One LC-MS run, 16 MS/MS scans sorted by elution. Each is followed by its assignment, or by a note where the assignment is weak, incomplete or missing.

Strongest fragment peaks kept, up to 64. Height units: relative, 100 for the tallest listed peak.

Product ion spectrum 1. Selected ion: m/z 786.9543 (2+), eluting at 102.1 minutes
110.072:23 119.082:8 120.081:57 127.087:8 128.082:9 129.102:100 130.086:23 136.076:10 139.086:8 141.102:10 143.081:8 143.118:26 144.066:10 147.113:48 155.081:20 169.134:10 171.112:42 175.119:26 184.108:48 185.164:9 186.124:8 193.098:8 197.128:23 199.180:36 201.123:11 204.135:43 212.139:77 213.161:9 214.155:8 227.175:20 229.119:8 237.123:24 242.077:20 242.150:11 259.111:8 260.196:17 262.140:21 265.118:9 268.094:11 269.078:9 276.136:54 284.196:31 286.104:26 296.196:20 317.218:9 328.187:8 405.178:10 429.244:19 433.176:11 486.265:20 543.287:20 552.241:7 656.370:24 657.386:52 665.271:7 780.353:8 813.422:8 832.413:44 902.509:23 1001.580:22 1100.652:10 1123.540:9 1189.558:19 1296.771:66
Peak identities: {"120.081": "immonium F", "129.102": "y1-H2O", "130.086": "y1-NH3", "147.113": "y1", "186.124": "y2-H2O", "204.135": "y2", "212.139": "b2-CH4SO", "259.111": "b2-NH3", "276.136": "b2", "296.196": "internal-PVV", "429.244": "y5", "486.265": "y6", "543.287": "y7", "656.370": "y8", "902.509": "y10", "1001.580": "y11", "1100.652": "y12", "1296.771": "y14"}
Sequences that fit:
* M(+15.99)KPVVVFVLGGPGAGK at M+1	99%
Molecular formula: C73H122N18O18S | Neutral mass: 1571.894 Da (M+1 peak) | Residues whose order the peaks leave open: M1-K2, P3-V4, F7-V8, P12-A14

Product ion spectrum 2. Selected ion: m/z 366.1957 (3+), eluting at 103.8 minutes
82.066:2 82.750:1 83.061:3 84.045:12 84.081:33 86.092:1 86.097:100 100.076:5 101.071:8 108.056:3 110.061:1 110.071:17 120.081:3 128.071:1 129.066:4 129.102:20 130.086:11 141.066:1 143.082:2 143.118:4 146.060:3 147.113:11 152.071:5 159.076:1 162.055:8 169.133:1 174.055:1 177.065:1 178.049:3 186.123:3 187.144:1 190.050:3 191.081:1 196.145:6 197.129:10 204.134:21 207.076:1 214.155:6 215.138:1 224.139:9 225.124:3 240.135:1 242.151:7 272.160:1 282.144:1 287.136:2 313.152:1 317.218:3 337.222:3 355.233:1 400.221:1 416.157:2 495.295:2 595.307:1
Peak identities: {"84.045": "immonium E-H2O", "84.081": "immonium K-NH3", "120.081": "immonium F", "129.102": "y1-H2O", "130.086": "y1-NH3", "143.118": "a2", "147.113": "y1", "186.123": "y2-H2O", "204.134": "y2"}
Sequences that fit:
* VAFTGSTEVGK at M+1	60%
Neutral mass: 1095.565 Da (M+1 peak)

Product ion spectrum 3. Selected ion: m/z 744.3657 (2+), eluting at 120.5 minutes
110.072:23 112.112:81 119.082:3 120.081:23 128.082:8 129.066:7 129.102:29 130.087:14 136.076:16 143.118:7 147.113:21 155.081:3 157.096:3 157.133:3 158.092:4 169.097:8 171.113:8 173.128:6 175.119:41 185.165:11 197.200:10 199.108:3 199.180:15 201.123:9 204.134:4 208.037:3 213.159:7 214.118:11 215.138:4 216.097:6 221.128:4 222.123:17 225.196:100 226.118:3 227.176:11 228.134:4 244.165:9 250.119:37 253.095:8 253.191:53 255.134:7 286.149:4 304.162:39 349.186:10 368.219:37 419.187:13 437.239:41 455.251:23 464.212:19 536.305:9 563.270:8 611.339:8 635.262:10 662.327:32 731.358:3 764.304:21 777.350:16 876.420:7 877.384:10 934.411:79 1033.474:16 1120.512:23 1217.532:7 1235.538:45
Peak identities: {"112.112": "a1", "129.102": "internal-VG-CO", "143.118": "internal-GI-CO", "157.096": "internal-VG", "158.092": "y1-NH3", "171.113": "internal-GI", "175.119": "y1", "225.196": "a2", "253.191": "b2", "286.149": "y2-H2O", "304.162": "y2", "368.219": "b3", "419.187": "y3", "437.239": "b4-H2O", "455.251": "b4", "536.305": "b5-H2O", "611.339": "b6", "635.262": "y5", "764.304": "y6", "877.384": "y7", "934.411": "y8", "1033.474": "y9", "1120.512": "y10", "1217.532": "y11-H2O", "1235.538": "y11"}
Sequences that fit:
* (+26.02)-ILDSVGIETDDER	85%
Neutral mass: 1486.717 Da | Residues whose order the peaks leave open: I1-L2, T9-D10

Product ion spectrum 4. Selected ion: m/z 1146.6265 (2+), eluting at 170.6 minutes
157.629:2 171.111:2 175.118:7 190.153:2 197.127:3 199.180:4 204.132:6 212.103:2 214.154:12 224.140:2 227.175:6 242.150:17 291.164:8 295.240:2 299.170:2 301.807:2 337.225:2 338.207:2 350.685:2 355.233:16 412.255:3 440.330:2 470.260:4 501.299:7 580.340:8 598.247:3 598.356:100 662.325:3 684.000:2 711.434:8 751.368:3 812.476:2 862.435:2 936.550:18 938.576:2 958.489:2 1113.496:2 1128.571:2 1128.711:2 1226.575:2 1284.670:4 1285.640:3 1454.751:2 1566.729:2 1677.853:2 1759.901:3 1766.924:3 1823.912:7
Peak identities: {"171.111": "internal-LG", "199.180": "internal-IL-CO", "204.132": "y2", "212.103": "internal-PN", "214.154": "a2", "224.140": "b2-H2O", "227.175": "internal-IL", "242.150": "b2", "291.164": "y3", "337.225": "b3-H2O", "338.207": "b3-NH3", "355.233": "b3", "501.299": "y5", "580.340": "y6-H2O", "598.356": "y6", "711.434": "y7", "936.550": "y10", "1284.670": "y14", "1454.751": "y16", "1766.924": "y19", "1823.912": "y20"}
Sequences that fit:
* QILLGPNTGLSGGM(+15.99)PGALPPLSGK at M+1	98%
Molecular formula: C101H171N27O31S | Neutral mass: 2291.238 Da (M+1 peak) | Residues whose order the peaks leave open: Q1-I2, P6-T8, G9-L10, S11-M14, P15-A17, P20-L21, G23-K24

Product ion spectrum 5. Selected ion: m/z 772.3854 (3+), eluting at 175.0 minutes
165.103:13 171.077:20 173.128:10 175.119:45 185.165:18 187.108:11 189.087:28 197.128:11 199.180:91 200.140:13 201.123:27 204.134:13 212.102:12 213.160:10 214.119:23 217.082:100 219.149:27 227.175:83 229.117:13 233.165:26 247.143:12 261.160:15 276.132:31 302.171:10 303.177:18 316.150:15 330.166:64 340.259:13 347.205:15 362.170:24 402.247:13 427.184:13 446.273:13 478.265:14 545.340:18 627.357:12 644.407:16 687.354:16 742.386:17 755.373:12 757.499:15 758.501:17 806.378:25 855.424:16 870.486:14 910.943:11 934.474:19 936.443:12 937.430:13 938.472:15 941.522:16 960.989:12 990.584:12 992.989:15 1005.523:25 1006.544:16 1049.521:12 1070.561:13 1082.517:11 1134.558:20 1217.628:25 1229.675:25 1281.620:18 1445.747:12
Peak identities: {"175.119": "y1", "189.087": "a2", "217.082": "b2", "302.171": "a3", "303.177": "y2", "316.150": "internal-TVD", "330.166": "b3", "402.247": "y3", "627.357": "y6-CH4SO", "742.386": "y7-CH4SO", "755.373": "y13²⁺", "806.378": "y7", "855.424": "y15²⁺", "910.943": "y16-NH3²⁺", "934.474": "y8", "960.989": "y17-CH4SO²⁺", "992.989": "y17²⁺", "1005.523": "y9", "1049.521": "y18²⁺", "1070.561": "y10-CH4SO", "1134.558": "y10", "1217.628": "y11-CH4SO", "1281.620": "y11"}
Sequences that fit:
* TDIFQTVDLFEAKDM(+15.99)AAVQR at M+1	99%
Molecular formula: C101H160N26O34S | Neutral mass: 2314.134 Da (M+1 peak) | Residues whose order the peaks leave open: T1-D2, F4-Q5, T6-V7, D8-L9, D14-A17

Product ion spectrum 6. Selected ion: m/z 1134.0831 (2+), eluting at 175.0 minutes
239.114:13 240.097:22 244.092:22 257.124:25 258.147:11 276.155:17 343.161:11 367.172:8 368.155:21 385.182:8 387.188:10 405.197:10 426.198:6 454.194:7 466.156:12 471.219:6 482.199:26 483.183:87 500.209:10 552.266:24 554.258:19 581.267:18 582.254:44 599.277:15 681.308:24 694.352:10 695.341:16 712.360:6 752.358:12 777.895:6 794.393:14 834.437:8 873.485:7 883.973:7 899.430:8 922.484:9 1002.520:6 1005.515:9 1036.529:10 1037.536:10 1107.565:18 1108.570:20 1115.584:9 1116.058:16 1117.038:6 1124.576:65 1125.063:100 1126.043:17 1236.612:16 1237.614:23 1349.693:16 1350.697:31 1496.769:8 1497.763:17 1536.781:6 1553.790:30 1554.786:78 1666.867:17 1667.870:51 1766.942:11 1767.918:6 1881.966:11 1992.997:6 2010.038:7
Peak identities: {"239.114": "b2-H2O", "240.097": "b2-NH3", "244.092": "internal-QD", "257.124": "b2", "258.147": "y2-H2O", "276.155": "y2", "343.161": "internal-QDV", "367.172": "b3-H2O", "368.155": "b3-NH3", "385.182": "b3", "387.188": "y3-H2O", "405.197": "y3", "471.219": "internal-QQDV", "482.199": "b4-H2O", "483.183": "b4-NH3", "500.209": "b4", "552.266": "y4", "581.267": "b5-H2O", "582.254": "b5-NH3", "599.277": "b5", "681.308": "y5", "694.352": "b6-H2O", "695.341": "b6-NH3", "712.360": "b6", "752.358": "b7-NH3", "794.393": "y6", "899.430": "b8-NH3", "922.484": "y7", "1036.529": "y8", "1037.536": "y8 iso1", "1107.565": "y9", "1108.570": "y9 iso1", "1236.612": "y10", "1237.614": "y10 iso1", "1349.693": "y11", "1350.697": "y11 iso1", "1496.769": "y12", "1497.763": "y12 iso1", "1553.790": "y13", "1554.786": "y13 iso1", "1666.867": "y14", "1667.870": "y14 iso1"}
Sequences that fit:
* QQQDVLGFLEANKIEFEEK at M+2	99%
Molecular formula: C101H157N25O34 | Neutral mass: 2266.152 Da (M+2 peak) | Residues whose order the peaks leave open: E18-K19

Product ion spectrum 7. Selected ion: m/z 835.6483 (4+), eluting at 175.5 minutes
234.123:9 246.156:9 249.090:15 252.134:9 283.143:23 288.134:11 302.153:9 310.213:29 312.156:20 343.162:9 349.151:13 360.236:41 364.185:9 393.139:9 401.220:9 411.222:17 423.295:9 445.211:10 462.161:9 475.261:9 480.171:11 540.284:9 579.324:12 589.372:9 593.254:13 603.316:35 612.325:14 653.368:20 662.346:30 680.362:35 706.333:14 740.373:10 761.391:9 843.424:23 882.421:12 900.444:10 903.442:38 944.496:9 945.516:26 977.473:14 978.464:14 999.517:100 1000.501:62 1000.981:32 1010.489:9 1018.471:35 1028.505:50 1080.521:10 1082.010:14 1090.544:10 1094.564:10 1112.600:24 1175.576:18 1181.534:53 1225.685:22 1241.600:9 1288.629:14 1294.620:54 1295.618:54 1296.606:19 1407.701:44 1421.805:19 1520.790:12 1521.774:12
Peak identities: {"312.156": "internal-PVD", "349.151": "internal-YGQ", "360.236": "y3", "364.185": "internal-SYI", "393.139": "internal-YGGD", "411.222": "b4", "475.261": "y4", "612.325": "y5", "662.346": "b7-H2O", "680.362": "b7", "740.373": "y6", "843.424": "b8", "900.444": "b9", "903.442": "y7", "1010.489": "b10-H2O", "1018.471": "y8", "1028.505": "b10", "1082.010": "y18²⁺", "1175.576": "b11", "1181.534": "y9", "1294.620": "y10", "1295.618": "y10 iso1", "1407.701": "y11", "1520.790": "y12"}
Sequences that fit:
* VPVDPATYGQFYGGDSYIILYDYQHDGKR at M+2	95%
Molecular formula: C154H217N37O47 | Neutral mass: 3338.564 Da (M+2 peak) | Residues whose order the peaks leave open: V1-D4, P5-T7, Y12-Y17, G27-R29

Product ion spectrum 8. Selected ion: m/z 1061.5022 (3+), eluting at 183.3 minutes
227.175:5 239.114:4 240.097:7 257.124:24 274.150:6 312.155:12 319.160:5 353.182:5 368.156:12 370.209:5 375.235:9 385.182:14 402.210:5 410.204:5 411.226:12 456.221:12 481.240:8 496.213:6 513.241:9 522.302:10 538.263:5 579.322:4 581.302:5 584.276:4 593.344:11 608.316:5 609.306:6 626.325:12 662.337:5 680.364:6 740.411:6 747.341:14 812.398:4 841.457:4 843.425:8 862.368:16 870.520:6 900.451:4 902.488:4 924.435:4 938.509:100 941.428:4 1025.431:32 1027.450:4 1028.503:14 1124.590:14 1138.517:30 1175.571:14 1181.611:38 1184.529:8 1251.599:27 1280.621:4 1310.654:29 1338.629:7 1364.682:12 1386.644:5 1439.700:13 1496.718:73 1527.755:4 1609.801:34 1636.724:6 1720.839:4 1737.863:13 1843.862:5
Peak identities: {"312.155": "internal-PVD", "319.160": "y3", "411.226": "b4", "456.221": "y4", "584.276": "y5", "680.364": "b7", "747.341": "y6", "843.425": "b8", "862.368": "y7", "900.451": "b9", "1025.431": "y8", "1028.503": "b10", "1138.517": "y9", "1175.571": "b11", "1251.599": "y10", "1338.629": "b12", "1364.682": "y11", "1527.755": "y12", "1636.724": "b16-H2O", "1843.862": "y16"}
Sequences that fit:
* VPVDPATYGQFYGGDSYIILYDYQHDGK at M+1	98%
Molecular formula: C148H205N33O46 | Neutral mass: 3181.485 Da (M+1 peak) | Residues whose order the peaks leave open: V1-D4, P5-T7, G13-S16, D26-K28

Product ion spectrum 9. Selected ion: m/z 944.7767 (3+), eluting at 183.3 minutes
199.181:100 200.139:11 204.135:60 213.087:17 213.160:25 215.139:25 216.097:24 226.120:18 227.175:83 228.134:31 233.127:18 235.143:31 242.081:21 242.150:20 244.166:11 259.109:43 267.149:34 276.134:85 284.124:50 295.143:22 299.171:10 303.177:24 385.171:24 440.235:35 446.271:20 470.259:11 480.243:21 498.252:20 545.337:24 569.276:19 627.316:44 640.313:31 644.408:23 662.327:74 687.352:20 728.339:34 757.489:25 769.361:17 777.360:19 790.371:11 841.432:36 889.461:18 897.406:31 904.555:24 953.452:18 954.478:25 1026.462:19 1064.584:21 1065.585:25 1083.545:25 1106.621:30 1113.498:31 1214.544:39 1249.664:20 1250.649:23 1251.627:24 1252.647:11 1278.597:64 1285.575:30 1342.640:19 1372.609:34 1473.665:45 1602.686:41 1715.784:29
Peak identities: {"259.109": "b2-NH3", "276.134": "b2", "284.124": "internal-PGE", "303.177": "y2", "385.171": "internal-PGET", "440.235": "y3", "569.276": "y4", "640.313": "y5", "728.339": "y13-H2O²⁺", "769.361": "y6", "897.406": "y7", "1026.462": "y8", "1113.498": "y9", "1214.544": "y10", "1278.597": "y23²⁺", "1285.575": "y11", "1342.640": "y24²⁺", "1372.609": "y12", "1473.665": "y13", "1602.686": "y14", "1715.784": "y15"}
Sequences that fit:
* FQPGETLTEILETSATSEQEAEHQR at M+1	99%
Molecular formula: C119H187N33O47 | Neutral mass: 2831.308 Da (M+1 peak) | Residues whose order the peaks leave open: P3-I10, Q24-R25

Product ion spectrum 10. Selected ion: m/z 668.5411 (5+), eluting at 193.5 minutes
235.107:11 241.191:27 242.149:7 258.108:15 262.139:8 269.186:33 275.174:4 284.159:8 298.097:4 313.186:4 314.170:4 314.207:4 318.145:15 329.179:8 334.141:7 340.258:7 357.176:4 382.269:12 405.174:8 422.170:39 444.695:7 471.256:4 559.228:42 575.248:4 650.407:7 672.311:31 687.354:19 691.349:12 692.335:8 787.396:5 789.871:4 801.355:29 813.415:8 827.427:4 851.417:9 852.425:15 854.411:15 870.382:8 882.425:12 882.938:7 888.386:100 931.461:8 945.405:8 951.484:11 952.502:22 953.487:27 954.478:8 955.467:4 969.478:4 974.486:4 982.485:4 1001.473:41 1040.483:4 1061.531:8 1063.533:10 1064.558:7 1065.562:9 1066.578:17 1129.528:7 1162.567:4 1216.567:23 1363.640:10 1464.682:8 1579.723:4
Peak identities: {"235.107": "internal-SF", "242.149": "internal-QL", "258.108": "internal-GEA", "262.139": "y2", "298.097": "internal-HC(+57.02)", "314.207": "b3", "329.179": "internal-SQL", "334.141": "internal-FGE", "357.176": "internal-GEAV", "405.174": "internal-FGEA", "422.170": "y3", "444.695": "y7²⁺", "471.256": "internal-KNLD", "559.228": "y4", "672.311": "y5", "787.396": "b8-H2O", "789.871": "y13²⁺", "801.355": "y6", "870.382": "y7-H2O", "888.386": "y7", "1001.473": "y8", "1040.483": "y17²⁺", "1129.528": "y9", "1216.567": "y10", "1363.640": "y11", "1464.682": "y12"}
Sequences that fit:
* VLTSFGEAVKNLDSIK(+58.01)NTFSQLSELHC(+57.02)DK	60%
* VLTSFGEAVK(+58.01)NLDSIKNTFSQLSELHC(+57.02)DK	10%
The doubt is over which residue is modified.
Neutral mass: 3337.669 Da

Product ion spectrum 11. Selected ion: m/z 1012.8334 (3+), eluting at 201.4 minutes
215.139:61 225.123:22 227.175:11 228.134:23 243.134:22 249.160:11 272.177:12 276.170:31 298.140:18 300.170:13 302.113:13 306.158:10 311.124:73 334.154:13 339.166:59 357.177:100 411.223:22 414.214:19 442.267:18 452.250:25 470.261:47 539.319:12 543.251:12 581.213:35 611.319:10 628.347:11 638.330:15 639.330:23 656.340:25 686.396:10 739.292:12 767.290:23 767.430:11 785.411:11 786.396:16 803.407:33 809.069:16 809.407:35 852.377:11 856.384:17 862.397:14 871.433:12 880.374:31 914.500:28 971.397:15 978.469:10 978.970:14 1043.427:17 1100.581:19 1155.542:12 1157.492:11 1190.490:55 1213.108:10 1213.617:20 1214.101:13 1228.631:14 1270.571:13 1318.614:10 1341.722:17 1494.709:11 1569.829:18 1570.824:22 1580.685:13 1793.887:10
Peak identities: {"215.139": "a2", "225.123": "b2-H2O", "227.175": "internal-LI", "228.134": "internal-IN", "243.134": "b2", "272.177": "internal-LW-CO", "276.170": "internal-FK", "298.140": "internal-PAE", "300.170": "internal-LW", "302.113": "internal-DW", "306.158": "internal-WF-CO", "311.124": "y2", "334.154": "internal-WF", "339.166": "b3-H2O", "357.177": "b3", "411.223": "internal-PAEL", "414.214": "internal-NLW", "442.267": "a4", "452.250": "b4-H2O", "470.261": "b4", "581.213": "internal-PC(+57.02)AHD", "628.347": "a5", "638.330": "b5-H2O", "639.330": "b5-H2O iso1", "656.340": "b5", "767.290": "internal-PC(+57.02)AHDW", "785.411": "b13²⁺", "803.407": "b6", "1190.490": "y9", "1213.108": "b20²⁺", "1213.617": "b20²⁺ iso1", "1228.631": "b10", "1341.722": "b11", "1569.829": "b13", "1570.824": "b13 iso1", "1580.685": "y12"}
Sequences that fit:
* EINLWFKPAELIDFKPC(+57.02)AHDWIYE at M+2	99%
Molecular formula: C145H204N32O38S | Neutral mass: 3035.478 Da (M+2 peak) | Residues whose order the peaks leave open: E1-I2, K7-E10, F14-K15, P16-D20, W21-I22, Y23-E24

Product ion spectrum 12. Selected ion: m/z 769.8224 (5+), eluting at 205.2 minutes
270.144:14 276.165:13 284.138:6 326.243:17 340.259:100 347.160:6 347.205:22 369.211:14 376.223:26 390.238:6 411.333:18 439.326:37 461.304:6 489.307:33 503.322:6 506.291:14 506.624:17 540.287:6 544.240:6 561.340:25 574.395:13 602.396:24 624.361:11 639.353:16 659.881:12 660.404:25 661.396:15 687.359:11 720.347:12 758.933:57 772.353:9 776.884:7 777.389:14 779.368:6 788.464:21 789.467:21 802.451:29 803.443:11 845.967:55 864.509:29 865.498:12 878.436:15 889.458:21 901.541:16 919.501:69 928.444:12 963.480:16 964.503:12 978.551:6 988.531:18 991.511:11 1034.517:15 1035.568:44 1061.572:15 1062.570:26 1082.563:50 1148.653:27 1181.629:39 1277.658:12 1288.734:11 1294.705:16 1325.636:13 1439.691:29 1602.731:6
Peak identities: {"270.144": "internal-PTA", "326.243": "internal-LIV", "340.259": "b3", "369.211": "internal-PTAV", "376.223": "internal-IVY", "411.333": "a4", "439.326": "b4", "489.307": "internal-LIVY", "506.291": "y15³⁺", "506.624": "y15³⁺ iso1", "540.287": "y5", "574.395": "a5", "602.396": "b5", "624.361": "y12²⁺", "639.353": "y6", "659.881": "y13²⁺", "758.933": "y15²⁺", "802.451": "y16²⁺", "845.967": "y17²⁺", "864.509": "y8", "978.551": "y9", "1035.568": "y10", "1061.572": "y21²⁺", "1148.653": "y11"}
Sequences that fit:
* LLIVYPWTQRFFASFGNLSSPTAVLGNPKVQAHGK at M+1	80%
* LLIVYPWTQRFFASFGN(+0.98)LSSPTAVLGNPKVQAHGK	5%
The extra dalton could be deamidation or an isotope peak.
Neutral mass: 3844.076 Da (M+1 peak)

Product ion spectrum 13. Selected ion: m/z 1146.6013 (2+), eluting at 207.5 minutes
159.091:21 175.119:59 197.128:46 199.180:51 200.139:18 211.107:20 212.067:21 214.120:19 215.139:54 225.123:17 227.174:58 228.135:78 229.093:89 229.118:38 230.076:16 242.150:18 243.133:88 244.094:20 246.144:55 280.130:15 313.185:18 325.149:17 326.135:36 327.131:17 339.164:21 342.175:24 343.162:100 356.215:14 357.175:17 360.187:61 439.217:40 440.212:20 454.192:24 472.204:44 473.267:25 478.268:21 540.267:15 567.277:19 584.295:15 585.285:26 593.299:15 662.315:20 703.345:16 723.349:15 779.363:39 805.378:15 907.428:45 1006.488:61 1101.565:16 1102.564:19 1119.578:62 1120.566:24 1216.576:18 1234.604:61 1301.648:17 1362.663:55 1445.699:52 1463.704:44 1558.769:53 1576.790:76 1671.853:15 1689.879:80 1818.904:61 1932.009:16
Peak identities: {"197.128": "internal-TL-H2O", "199.180": "internal-LL-CO", "214.120": "internal-NV", "215.139": "internal-TL", "225.123": "internal-LE-H2O", "227.174": "internal-LL", "228.135": "y2-H2O", "229.093": "internal-NN", "229.118": "y2-NH3", "243.133": "internal-LE", "244.094": "internal-EN", "246.144": "y2", "342.175": "y3-H2O", "343.162": "y3-NH3", "356.215": "internal-LLE", "357.175": "internal-LDQ", "360.187": "y3", "454.192": "b4-H2O", "472.204": "b4", "473.267": "y4", "584.295": "y5-H2O", "585.285": "y5-NH3", "723.349": "b13-H2O²⁺", "779.363": "b7", "907.428": "b8", "1006.488": "b9", "1101.565": "b10-H2O", "1102.564": "b10-NH3", "1119.578": "b10", "1216.576": "b11-H2O", "1234.604": "b11", "1362.663": "b12", "1445.699": "b13-H2O", "1463.704": "b13", "1558.769": "b14-H2O", "1576.790": "b14", "1671.853": "b15-H2O", "1689.879": "b15", "1818.904": "b16", "1932.009": "b17"}
Sequences that fit:
* EENVGIHQVLDQTLLELNNL at M+1	98%
Molecular formula: C99H163N27O35 | Neutral mass: 2291.188 Da (M+1 peak) | Residues whose order the peaks leave open: E1-V4, G5-H7, N19-L20

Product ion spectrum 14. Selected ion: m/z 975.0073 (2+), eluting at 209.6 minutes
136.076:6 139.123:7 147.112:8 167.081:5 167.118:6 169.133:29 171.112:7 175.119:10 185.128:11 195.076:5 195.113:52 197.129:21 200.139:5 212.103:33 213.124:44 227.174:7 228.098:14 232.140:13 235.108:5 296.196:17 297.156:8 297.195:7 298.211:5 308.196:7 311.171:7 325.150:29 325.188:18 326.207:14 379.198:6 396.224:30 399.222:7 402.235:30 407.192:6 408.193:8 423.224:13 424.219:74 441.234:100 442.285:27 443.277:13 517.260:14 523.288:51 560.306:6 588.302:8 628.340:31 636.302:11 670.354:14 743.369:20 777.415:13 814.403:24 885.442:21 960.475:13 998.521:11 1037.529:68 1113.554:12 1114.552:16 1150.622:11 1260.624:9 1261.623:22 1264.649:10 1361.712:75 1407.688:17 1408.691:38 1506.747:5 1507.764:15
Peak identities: {"136.076": "immonium Y", "147.112": "y1", "185.128": "a2", "195.113": "b2-H2O", "213.124": "b2", "298.211": "a3", "308.196": "b3-H2O", "325.188": "internal-PNL", "326.207": "b3", "402.235": "y4", "408.193": "internal-PYF", "423.224": "b4-H2O", "441.234": "b4", "517.260": "y5", "560.306": "a5", "588.302": "b5", "636.302": "internal-PYFID", "777.415": "y7", "1037.529": "y9", "1150.622": "y10", "1264.649": "y11", "1361.712": "y12"}
Sequences that fit:
* (+42.01)-LGLDFPNLPYFIDGPTK	80%
Neutral mass: 1948.000 Da

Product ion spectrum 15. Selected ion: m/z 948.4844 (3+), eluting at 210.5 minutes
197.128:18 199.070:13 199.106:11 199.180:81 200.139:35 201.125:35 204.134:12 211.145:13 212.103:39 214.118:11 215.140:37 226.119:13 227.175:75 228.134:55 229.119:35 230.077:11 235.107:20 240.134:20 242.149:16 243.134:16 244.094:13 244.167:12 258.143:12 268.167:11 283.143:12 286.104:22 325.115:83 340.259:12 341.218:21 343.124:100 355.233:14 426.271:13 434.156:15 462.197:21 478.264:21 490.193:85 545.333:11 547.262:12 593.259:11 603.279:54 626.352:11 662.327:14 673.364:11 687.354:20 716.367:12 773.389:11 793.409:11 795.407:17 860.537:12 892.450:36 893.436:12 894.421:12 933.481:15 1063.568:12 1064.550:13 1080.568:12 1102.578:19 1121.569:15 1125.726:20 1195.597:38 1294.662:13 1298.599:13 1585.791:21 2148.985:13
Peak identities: {"199.070": "b2", "286.104": "b3", "325.115": "b4-H2O", "341.218": "internal-LIN", "343.124": "b4", "462.197": "a5", "490.193": "b5", "603.279": "b6", "716.367": "b7", "793.409": "y15²⁺", "894.421": "y17²⁺", "1064.550": "y20²⁺", "1080.568": "y10", "1195.597": "y11", "1294.662": "y12", "1585.791": "y15"}
Sequences that fit:
* (+26.02)-DGSGFLINLIDSPGHVDFSSEVTAALR	40%
Neutral mass: 2842.431 Da

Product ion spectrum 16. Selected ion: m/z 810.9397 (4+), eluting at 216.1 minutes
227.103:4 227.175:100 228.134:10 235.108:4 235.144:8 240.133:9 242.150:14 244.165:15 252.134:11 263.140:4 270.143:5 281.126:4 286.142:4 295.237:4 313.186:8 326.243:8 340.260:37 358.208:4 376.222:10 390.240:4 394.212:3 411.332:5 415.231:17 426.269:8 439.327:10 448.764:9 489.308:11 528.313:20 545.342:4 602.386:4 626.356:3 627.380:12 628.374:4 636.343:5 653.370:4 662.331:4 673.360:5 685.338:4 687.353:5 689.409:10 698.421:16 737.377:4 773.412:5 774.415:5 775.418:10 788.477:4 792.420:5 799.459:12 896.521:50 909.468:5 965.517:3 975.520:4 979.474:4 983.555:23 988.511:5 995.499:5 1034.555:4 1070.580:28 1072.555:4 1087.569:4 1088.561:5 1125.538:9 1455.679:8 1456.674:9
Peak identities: {"227.175": "b2", "244.165": "y2", "252.134": "internal-PTA-H2O", "270.143": "internal-PTA", "286.142": "internal-GN(+0.98)L", "326.243": "internal-LIV", "340.260": "b3", "358.208": "y3", "376.222": "internal-IVY", "411.332": "a4", "415.231": "y4", "439.327": "b4", "489.308": "internal-LIVY", "528.313": "y5", "602.386": "b5"}
Sequences that fit:
* LLIVYPWTQRFFASFGN(+0.98)LSSPTALLGNPK at M+2	60%
* LLIVYPWTQRFFASFGNLSSPTALLGNPK at M+3	15%
* LLIVYPWTQ(+0.98)RFFASFGNLSSPTALLGNPK at M+2	10%
The extra dalton could be deamidation or an isotope peak.
Neutral mass: 3239.730 Da (M+2 peak)

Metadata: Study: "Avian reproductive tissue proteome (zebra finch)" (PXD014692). Organism of origin: Taeniopygia guttata. Sample details: run type: fraction series; extract: RIPA buffer protein extract, SDS-PAGE in-gel tryptic digest. Cleavage enzyme: trypsin. MS2 spectra: HCD, acquired on Q Exactive.